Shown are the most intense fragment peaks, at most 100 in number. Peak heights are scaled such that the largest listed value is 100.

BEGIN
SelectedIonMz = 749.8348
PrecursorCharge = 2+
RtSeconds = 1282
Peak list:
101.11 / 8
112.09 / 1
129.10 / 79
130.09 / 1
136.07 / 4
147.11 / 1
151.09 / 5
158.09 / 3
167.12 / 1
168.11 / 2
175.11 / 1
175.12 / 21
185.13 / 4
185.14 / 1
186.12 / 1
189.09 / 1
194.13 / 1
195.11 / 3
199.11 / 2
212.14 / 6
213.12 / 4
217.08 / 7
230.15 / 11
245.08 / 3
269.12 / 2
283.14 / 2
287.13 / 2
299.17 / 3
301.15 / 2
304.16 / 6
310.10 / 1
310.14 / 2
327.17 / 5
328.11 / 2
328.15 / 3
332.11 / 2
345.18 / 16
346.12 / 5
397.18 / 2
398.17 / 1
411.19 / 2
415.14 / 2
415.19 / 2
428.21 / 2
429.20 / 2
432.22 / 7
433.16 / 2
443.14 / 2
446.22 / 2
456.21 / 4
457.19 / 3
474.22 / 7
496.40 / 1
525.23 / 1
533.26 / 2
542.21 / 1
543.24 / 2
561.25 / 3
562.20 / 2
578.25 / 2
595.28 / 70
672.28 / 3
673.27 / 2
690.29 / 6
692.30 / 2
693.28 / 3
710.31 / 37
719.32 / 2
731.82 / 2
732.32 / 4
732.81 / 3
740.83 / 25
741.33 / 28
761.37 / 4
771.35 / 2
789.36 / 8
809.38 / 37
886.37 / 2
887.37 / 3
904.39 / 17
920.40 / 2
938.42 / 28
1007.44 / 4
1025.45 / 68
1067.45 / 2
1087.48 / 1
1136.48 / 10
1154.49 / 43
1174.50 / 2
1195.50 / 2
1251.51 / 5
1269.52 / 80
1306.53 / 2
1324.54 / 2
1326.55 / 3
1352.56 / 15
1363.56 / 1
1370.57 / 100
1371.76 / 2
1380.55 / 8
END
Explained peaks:
- y(1) +R, 175.12
- y(2) +E, 304.16
- y(3) +Q, 432.22
- y(4) +Y, 595.28
- y(5) +D, 710.31
- y(6) +V, 809.38
- y(7) +E, 938.42
- y(8) +S, 1025.45
- y(9) +E, 1154.49
- y(10) +D, 1269.52
- y(11) +T, 1370.57
- b(2) +KT, 230.15
- b(3) +D, 345.18
- b(4) +E, 474.22
- b(5) +S, 561.25
- b(6) +E, 690.29
- b(7) +V, 789.36
- b(8) +D, 904.39
- b(9) +Y, 1067.45
- b(10) +Q, 1195.50
- b(11) +E, 1324.54
- y(1)-NH3, 158.09
- y(2)-NH3, 287.13
- y(3)-NH3, 415.19
- y(4)-NH3, 578.25
- y(5)-H2O, 692.30
- y(5)-NH3, 693.28
- y(7)-H2O, 920.40
- y(8)-H2O, 1007.44
- y(9)-H2O, 1136.48
- y(10)-H2O, 1251.51
- y(11)-H2O, 1352.56
- b(2)-H2O, 212.14
- b(2)-NH3, 213.12
- b(3)-H2O, 327.17
- b(3)-NH3, 328.15
- b(4)-H2O, 456.21
- b(4)-NH3, 457.19
- b(5)-H2O, 543.24
- b(6)-H2O, 672.28
- b(6)-NH3, 673.27
- b(7)-H2O, 771.35
- b(8)-H2O, 886.37
- b(9)-H2O++, 525.23
- b(11)-H2O, 1306.53
- a(1), 101.11
- a(4), 446.22
- a(5), 533.26
- a(7), 761.37
- precursor-H2O++, 740.83
- precursor-NH3++, 741.33
- internal TD-CO, 189.09
- internal TD, 217.08
- internal DE, 245.08
- internal TDE-H2O, 328.11
- internal DES, 332.11
- internal TDE, 346.12
- internal TDES, 433.16
- imm. R-NH3, 112.09
- imm. Y, 136.07
Assignment: KTDESEVDYQER (confidence 0.99)
PTMs: none
Monoisotopic mass: 1497.6583 Da
Matched intensity: 82%
Bonds covered: 11 of 11
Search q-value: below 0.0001
Neutral mass: 1497.655 Da
Order not fixed by the main ion series: none

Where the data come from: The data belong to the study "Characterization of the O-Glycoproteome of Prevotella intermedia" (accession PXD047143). Sample from Prevotella intermedia ATCC 25611 = DSM 20706. Sample conditions: strain: ATCC 25611. Proteins were cut into peptides with trypsin. Mass spectrometer used: Orbitrap Fusion Lumos.